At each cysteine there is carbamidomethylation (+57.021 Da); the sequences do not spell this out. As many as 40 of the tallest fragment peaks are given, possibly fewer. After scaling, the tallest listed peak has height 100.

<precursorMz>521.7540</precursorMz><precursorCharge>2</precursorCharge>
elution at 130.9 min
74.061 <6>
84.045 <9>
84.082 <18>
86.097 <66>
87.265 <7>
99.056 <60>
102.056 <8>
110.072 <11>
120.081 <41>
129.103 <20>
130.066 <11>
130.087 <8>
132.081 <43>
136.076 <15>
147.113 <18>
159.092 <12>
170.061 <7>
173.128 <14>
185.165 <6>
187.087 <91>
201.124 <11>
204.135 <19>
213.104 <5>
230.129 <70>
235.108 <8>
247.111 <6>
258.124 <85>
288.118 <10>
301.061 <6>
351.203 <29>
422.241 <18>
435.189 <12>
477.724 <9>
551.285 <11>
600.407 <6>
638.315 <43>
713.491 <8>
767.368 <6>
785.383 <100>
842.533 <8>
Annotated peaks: imm E-H2O = 84.045, imm K-NH3 = 84.082, imm E = 102.056, imm F = 120.081, y1-H2O = 129.103, y1-NH3 = 130.087, y1 = 147.113, imm W = 159.092, y2 = 204.135, a2 = 230.129, int FS = 235.108, b2 = 258.124, int SEA = 288.118, y3 = 351.203, y4 = 422.241, int FSEA = 435.189, y8-NH3++ = 477.724, y5 = 551.285, y6 = 638.315, y7-H2O = 767.368, y7 = 785.383
Matches:
- AWFSEAFGK (high)
PTMs: none; Calculated mass: 1041.4920 Da; Precursor mass error: +1.4 ppm; Share of listed intensity explained: 59%; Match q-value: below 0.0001; From protein: Apolipoprotein C-I (Apoc1, P34928); Position in protein: 70-78; Organism: Mus musculus

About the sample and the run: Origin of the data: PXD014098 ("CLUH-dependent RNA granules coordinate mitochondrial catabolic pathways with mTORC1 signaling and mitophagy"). The sample was prepared from Mus musculus. The sample: material: primary hepatocytes; genotype: liver-specific Cluh knockout. Digest: trypsin. The peptide ions were fragmented by HCD; the mass spectrometer was Q Exactive.